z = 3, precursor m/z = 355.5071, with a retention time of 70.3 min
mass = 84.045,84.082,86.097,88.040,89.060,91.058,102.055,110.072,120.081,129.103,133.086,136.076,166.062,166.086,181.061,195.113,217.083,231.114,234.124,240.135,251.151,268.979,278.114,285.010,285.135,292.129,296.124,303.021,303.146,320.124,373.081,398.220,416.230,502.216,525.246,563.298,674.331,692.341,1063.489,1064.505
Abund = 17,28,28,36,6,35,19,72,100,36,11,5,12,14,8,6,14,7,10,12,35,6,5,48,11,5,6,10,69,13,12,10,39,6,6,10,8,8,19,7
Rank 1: DEKEFIHF [secure, 99%]
Modified residues: none | Chemical formula: C50H69N11O15 | Calculated monoisotopic mass: 1063.4975 Da | Precursor mass error: +1.9 ppm | Share of listed intensity explained: 66% | Backbone bonds with an ion: 5 of 7 | Organism: Homo sapiens | Measured neutral mass: 1063.499 Da | Order not shown by the fragments: D1-K3
Annotated peaks:
m/z 120.081: Imm-F
m/z 110.072: Imm-H
m/z 303.146: y2
m/z 416.230: y3
m/z 88.040: a1
m/z 251.151: int(IH)
m/z 86.097: Imm-L/I
m/z 84.082: Imm-K-NH3
m/z 102.055: Imm-E
m/z 84.045: Imm-E-H2O
m/z 166.086: y1
m/z 217.083: a2
m/z 285.135: y2-H2O
m/z 563.298: y4
m/z 398.220: y3-H2O
m/z 674.331: y5-H2O
m/z 692.341: y5
m/z 1064.505: precursor
m/z 502.216: b4

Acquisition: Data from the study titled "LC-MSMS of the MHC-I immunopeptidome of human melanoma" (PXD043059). The material is from Homo sapiens. Sample details: extract: MHC class I immunoprecipitated peptides. The peptides went into the measurement without being digested by a protease. Instrument: orbitrap.